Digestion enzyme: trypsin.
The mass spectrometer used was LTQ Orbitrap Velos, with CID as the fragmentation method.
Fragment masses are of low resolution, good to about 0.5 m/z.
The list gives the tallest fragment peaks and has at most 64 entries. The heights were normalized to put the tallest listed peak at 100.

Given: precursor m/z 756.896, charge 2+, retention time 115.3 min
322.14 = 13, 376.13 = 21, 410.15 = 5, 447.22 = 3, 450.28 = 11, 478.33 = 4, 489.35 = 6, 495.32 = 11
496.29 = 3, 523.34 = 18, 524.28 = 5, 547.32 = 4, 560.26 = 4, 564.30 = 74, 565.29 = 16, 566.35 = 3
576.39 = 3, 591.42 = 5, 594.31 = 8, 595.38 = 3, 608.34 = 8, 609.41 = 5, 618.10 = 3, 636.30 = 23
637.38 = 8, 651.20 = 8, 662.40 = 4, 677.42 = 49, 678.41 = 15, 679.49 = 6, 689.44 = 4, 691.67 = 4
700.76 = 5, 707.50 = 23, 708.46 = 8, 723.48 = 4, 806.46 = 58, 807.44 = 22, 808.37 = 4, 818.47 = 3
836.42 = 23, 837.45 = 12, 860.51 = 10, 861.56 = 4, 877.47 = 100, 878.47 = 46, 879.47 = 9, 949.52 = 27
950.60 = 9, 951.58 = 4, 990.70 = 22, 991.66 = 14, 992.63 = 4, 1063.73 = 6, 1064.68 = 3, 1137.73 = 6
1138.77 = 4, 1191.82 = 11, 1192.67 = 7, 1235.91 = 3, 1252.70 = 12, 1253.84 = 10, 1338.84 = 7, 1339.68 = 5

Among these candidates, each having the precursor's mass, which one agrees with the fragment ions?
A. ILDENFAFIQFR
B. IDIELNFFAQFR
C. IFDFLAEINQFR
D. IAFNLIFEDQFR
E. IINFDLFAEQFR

C, i.e. IFDFLAEINQFR. The number of matched b and y ions is 7 for A, 7 for B, 20 for C, 8 for D and 6 for E.

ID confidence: secure
Peaks accounted for:
mz,ion
877.47,y7
564.30,y4
806.46,y6
677.42,y5
878.47,y7 M+1
949.52,b8
636.30,b5
836.42,b7
707.50,b6
807.44,y6 M+1
990.70,y8
376.13,b3
523.34,b4
565.29,y4 M+1
678.41,y5 M+1
991.66,y8 M+1
322.14,y2
837.45,b7 M+1
1252.70,y10
450.28,y3
495.32,a4
860.51,y7-NH3
1253.84,y10 M+1
950.60,b8 M+1
637.38,b5 M+1
608.34,a5
708.46,b6 M+1
1338.84,b11
1137.73,y9
1339.68,b11 M+1
524.28,b4 M+1
861.56,y7-NH3 M+1
689.44,b6-H2O
1138.77,y9 M+1
547.32,y4-NH3
818.47,b7-H2O